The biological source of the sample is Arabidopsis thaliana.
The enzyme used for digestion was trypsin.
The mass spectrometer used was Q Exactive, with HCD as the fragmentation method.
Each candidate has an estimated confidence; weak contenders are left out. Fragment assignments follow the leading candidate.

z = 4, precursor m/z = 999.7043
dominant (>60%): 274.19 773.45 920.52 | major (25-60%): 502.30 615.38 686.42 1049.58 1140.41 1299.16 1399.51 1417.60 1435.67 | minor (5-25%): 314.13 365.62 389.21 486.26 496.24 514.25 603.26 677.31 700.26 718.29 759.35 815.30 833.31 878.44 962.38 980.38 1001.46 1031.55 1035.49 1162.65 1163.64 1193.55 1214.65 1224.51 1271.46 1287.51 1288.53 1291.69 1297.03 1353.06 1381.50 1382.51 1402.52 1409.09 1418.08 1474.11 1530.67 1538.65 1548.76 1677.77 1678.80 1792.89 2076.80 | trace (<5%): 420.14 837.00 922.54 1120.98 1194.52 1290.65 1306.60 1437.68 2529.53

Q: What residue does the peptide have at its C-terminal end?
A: It is arginine (R).

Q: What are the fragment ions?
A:
* 274.19 = y2
* 389.21 = y3
* 502.30 = y4
* 615.38 = y5
* 686.42 = y6
* 773.45 = y7
* 920.52 = y8
* 1162.65 = y10
* 1291.69 = y11
* 1792.89 = y16
* 603.26 = b5
* 718.29 = b6
* 833.31 = b7
* 980.38 = b8
* 1140.41 = b9
* 1271.46 = b10
* 1399.51 = b11
* 700.26 = b11²⁺
* 1224.51 = b20²⁺
* 1353.06 = b23²⁺
* 1417.60 = b24²⁺
* 1474.11 = b25²⁺
* 1538.65 = b26²⁺
* 1031.55 = y9-H2O
* 1290.65 = y23-NH3²⁺
* 962.38 = b8-H2O
* 1381.50 = b11-H2O
* 1287.51 = b22-H2O²⁺
* 314.13 = int PDT
* 514.25 = int PDTSL
* 677.31 = int PDTSLY
* 1382.51 = b11-H2O 13C

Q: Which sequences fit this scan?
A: KTEEDDDFC[+57.0215]MQPDTSLYKEDGSLEIEFSALLDVR
Reliability: 99%

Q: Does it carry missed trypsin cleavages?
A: Yes, 2: after K1 and K18.